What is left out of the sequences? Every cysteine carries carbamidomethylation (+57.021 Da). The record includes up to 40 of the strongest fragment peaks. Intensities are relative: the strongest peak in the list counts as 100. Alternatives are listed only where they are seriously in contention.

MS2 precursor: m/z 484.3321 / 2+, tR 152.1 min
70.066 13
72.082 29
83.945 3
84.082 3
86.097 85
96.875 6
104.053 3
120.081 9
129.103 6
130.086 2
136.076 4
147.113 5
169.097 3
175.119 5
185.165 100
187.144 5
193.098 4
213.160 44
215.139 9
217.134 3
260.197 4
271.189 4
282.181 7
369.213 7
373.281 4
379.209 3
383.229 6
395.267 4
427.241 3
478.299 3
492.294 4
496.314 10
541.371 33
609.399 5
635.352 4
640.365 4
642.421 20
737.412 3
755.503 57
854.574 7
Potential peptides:
1) LVITPALIK (confidence 99%)
Calculated mass: 966.6478 Da
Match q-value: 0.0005
Neutral mass: 966.650 Da
Order not fixed by the main ion series: P5-A6
Identified fragments: 147.113 [y1] | 260.197 [y2] | 373.281 [y3] | 541.371 [y5] | 271.189 [y5(2+)] | 642.421 [y6] | 755.503 [y7] | 854.574 [y8] | 213.160 [b2] | 129.103 [y1-H2O] | 130.086 [y1-NH3] | 185.165 [a2] | 169.097 [int(PA)] | 187.144 [int(IT-CO)] | 215.139 [int(IT)] | 282.181 [int(PAL)] | 383.229 [int(ITPA)] | 395.267 [int(PALI)] | 70.066 [immonium P] | 72.082 [immonium V] | 84.082 [immonium K-NH3] | 86.097 [immonium L/I]

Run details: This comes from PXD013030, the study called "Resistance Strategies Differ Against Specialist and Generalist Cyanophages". The sample: organism: Synechococcus; treatment: cyanophage infection. Peptides were produced with trypsin as the protease. Which instrument and fragmentation? Q Exactive and HCD.